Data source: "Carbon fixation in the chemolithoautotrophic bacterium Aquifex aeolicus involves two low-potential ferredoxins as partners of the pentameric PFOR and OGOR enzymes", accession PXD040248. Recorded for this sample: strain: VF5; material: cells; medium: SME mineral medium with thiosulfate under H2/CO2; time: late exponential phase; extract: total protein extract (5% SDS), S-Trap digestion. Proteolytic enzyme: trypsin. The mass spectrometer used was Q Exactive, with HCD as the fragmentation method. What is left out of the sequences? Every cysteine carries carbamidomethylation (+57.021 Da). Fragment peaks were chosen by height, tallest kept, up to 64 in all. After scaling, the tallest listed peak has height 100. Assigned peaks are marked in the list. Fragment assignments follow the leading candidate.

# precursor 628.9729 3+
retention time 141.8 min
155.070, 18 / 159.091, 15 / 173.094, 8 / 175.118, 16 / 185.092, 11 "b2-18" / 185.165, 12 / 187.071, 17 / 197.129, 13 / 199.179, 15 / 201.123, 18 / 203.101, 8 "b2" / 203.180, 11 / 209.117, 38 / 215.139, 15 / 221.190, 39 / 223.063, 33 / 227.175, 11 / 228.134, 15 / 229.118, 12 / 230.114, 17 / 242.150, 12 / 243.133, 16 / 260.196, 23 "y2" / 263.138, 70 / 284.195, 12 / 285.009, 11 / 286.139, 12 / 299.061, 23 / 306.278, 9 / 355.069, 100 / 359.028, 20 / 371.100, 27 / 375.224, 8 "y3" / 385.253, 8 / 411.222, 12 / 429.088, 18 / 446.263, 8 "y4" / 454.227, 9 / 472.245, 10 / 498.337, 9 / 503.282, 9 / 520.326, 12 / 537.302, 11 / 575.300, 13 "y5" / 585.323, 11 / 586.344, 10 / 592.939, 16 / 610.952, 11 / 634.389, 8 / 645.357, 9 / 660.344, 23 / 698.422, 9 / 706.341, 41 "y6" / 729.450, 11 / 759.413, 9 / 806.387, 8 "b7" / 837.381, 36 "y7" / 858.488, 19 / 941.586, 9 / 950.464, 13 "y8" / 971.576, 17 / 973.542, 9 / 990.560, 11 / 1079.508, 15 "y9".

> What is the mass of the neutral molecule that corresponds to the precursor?
1883.897 Da = 3 × (m/z − 1.00728).

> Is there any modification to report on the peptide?
No reportable modification.

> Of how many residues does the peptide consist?
The peptide has 16 residues.

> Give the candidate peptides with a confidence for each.
#1 TTFDELVEIMMEADLK (0.99)
Apparently also in the isolation window: DAVIELIDAGIK (2+), giving b2 187.07, b3 286.14, y5 503.28, y7 729.45, y8 858.49, y9 971.58